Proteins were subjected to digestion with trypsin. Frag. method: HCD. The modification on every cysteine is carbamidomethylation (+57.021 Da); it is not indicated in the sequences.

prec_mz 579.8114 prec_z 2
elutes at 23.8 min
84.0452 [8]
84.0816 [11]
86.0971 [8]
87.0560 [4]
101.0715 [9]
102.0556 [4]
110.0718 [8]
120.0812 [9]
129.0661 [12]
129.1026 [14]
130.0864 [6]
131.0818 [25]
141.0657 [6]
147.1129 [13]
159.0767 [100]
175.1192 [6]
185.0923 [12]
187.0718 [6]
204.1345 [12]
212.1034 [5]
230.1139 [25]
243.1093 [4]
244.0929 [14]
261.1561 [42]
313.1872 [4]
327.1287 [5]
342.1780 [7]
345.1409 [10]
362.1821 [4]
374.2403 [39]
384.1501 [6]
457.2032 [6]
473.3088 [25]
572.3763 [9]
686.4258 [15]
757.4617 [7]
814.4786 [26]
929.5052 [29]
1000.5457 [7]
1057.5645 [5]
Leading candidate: TGADGANVVLGGK (confident, 99%)
Molecular formula: C48H83N15O18 | Monoisotopic mass: 1157.6041 Da | Precursor error: +3.6 ppm | Explained intensity: 90% | Bonds covered: 12 of 12 | Neutral mass: 1157.608 Da | Order not shown by the fragments: none
Fragment assignments:
84.0452 [8] [none]
84.0816 [11] [Imm-K-NH3]
86.0971 [8] [Imm-L/I]
87.0560 [4] [Imm-N]
101.0715 [9] [int(GA-CO)]
102.0556 [4] [none]
110.0718 [8] [none]
120.0812 [9] [none]
129.0661 [12] [int(GA)]
129.1026 [14] [y1-H2O]
130.0864 [6] [y1-NH3]
131.0818 [25] [a2]
141.0657 [6] [b2-H2O]
147.1129 [13] [y1]
159.0767 [100] [b2]
175.1192 [6] [none]
185.0923 [12] [none]
187.0718 [6] [int(AD)]
204.1345 [12] [y2]
212.1034 [5] [b3-H2O]
230.1139 [25] [b3]
243.1093 [4] [int(GAN)]
244.0929 [14] [int(GAD)]
261.1561 [42] [y3]
313.1872 [4] [int(NVV)]
327.1287 [5] [b4-H2O]
342.1780 [7] [int(GANV)]
345.1409 [10] [b4]
362.1821 [4] [none]
374.2403 [39] [y4]
384.1501 [6] [b5-H2O]
457.2032 [6] [none]
473.3088 [25] [y5]
572.3763 [9] [y6]
686.4258 [15] [y7]
757.4617 [7] [y8]
814.4786 [26] [y9]
929.5052 [29] [y10]
1000.5457 [7] [y11]
1057.5645 [5] [y12]